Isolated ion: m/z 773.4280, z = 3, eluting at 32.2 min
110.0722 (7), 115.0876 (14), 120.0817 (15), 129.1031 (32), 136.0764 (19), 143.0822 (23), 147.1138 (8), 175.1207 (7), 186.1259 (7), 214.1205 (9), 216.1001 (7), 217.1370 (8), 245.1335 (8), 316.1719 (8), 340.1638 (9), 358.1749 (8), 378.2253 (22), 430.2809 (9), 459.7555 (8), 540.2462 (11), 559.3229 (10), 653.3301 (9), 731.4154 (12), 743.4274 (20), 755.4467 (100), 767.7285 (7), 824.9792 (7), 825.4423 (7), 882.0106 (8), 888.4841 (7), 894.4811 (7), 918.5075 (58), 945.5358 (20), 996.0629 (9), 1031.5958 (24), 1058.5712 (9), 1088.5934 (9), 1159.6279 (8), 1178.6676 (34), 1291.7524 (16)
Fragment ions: 175.1207 y1 +R, 430.2809 y4 +GVV, 559.3229 y5 +E, 755.4467 y7 +PV, 378.2253 y7(2+), 918.5075 y8 +Y, 459.7555 y8(2+), 1031.5958 y9 +I, 1178.6676 y10 +F, 1291.7524 y11 +I, 945.5358 y18(2+), 996.0629 y19(2+) +T, 1088.5934 y21(2+) +AN, 143.0822 b2 +AA, 214.1205 b3 +A, 540.2462 b7-NH3, 653.3301 b8-NH3, 115.0876 a2, 186.1259 a3, 216.1001 int NT, 358.1749 int AANT, 120.0817 imm(F), 136.0764 imm(Y)
What it could be:
* AAANTGAIGDGKIFIYPVEGVVR: very high
Chemical formula: C105H168N28O31
Calculated mass: 2317.2430 Da
Precursor mass error: +8.2 ppm
Share of listed intensity explained: 72%
Backbone bonds with an ion: 12 of 22
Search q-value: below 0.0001
Source protein: Transcriptional regulator (C3Y92_14745, A0A4P6HMG2)
Location: 79-101

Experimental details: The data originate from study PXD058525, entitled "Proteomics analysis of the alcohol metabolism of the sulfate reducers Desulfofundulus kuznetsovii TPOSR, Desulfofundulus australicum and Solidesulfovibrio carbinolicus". The sample: material: cells; genotype: wild type; treatment: electron donor: ethanol; dose: 20 mM; medium: sulfate basal medium with cobalt and vitamin B12; time: mid-exponential phase. enzyme=trypsin. Spectra from Orbitrap Exploris 480, fragmentation method HCD.